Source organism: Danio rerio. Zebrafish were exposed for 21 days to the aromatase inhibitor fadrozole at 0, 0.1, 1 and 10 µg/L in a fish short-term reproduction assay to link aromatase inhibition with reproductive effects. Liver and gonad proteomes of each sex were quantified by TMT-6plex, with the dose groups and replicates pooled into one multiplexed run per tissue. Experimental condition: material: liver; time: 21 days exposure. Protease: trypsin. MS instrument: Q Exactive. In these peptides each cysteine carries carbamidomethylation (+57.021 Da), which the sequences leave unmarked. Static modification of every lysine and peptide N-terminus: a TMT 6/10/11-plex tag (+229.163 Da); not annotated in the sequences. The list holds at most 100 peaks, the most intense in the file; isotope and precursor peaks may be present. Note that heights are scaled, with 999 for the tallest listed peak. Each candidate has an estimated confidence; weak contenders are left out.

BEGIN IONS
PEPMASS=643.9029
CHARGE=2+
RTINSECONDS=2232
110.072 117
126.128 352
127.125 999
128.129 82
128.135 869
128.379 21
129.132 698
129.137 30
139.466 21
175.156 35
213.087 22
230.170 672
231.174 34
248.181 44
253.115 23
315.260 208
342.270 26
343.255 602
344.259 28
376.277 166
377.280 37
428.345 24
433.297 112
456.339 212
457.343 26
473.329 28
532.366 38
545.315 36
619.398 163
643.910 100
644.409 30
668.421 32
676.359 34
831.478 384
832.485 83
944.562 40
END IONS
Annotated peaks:
127.13 tag reporter
128.14 tag reporter
129.13 tag reporter
230.17 whole tag
343.26 b1
831.48 y6
126.13 tag reporter
456.34 b2
315.26 a1
376.28 y1
619.40 y4
433.30 y2
643.91 prec(2+)
832.49 y6 13C
128.13 tag reporter
944.56 y7
532.37 y3
377.28 y1 13C
231.17 whole tag 13C
668.42 b4
644.41 prec(2+) 13C
129.14 tag reporter
344.26 b1 13C
457.34 b2 13C
428.35 a2
213.09 internal PD
Proposed sequence: LIPDSVGK
How sure: confident
Modifications: only the fixed ones
Chemical formula: C53[13C]8H105N11[15N]2O16
Calculated monoisotopic mass: 1285.8011 Da
Precursor error: -7.7 ppm
Cleavages seen: 6 of 7
Protein: Small ribosomal subunit protein eS1 (rps3a, Q6PBY1)
Precursor neutral mass: 1285.791 Da